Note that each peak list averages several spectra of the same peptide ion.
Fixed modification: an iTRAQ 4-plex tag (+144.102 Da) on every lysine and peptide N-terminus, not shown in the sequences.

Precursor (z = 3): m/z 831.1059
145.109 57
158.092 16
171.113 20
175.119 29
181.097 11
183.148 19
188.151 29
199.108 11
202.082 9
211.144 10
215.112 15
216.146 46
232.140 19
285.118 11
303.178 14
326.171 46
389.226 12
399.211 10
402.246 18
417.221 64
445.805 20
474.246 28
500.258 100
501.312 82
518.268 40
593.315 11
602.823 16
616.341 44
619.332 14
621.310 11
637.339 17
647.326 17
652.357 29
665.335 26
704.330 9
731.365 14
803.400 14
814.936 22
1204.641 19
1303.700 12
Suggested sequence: ASNTFPTPLDVSNKDDVAVGR
How sure: 0.99
Molecular formula: C102[13C]6H175N29[15N]2O36
Share of listed intensity explained: 88%
Peak assignments:
145.109 → cleaved tag
158.092 → y1-NH3
171.113 → internal VA
175.119 → y1
181.097 → internal PT-H2O
183.148 → internal PL-CO
188.151 → a1
199.108 → internal PT
202.082 → internal SN
211.144 → internal PL
215.112 → y2-NH3
216.146 → b1
232.140 → y2
303.178 → b2
326.171 → internal PLD
389.226 → a3
399.211 → b3-H2O
402.246 → y4
417.221 → b3
500.258 → b4-H2O
501.312 → y5
518.268 → b4
602.823 → y10++
616.341 → y6
637.339 → a5
647.326 → b5-H2O
652.357 → y11++
665.335 → b5
731.365 → y7
814.936 → y14++
1204.641 → y10
1303.700 → y11

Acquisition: Organism(s): Arabidopsis thaliana. The peptide ions were fragmented by HCD.